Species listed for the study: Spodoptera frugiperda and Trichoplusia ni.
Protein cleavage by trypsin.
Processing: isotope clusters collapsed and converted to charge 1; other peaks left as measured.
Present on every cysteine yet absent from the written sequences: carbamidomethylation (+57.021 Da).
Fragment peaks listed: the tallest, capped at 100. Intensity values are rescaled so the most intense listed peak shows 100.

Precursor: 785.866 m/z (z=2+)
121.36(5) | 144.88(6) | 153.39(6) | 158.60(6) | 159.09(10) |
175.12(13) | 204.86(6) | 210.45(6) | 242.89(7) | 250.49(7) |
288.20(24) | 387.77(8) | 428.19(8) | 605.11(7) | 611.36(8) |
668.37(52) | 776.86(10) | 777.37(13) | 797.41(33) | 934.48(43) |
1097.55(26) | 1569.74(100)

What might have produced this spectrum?
EGTWYHEGPPELR
Posterior probability: 0.99

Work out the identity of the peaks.
ion	m/z
imm(W)	159.09
y1	175.12
y2	288.20
y5	611.36
y6	668.37
parent-H2O^2	776.86
y7	797.41
y8	934.48
y9	1097.55

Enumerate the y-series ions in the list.
y1, y2, y5, y6, y7, y8 and y9.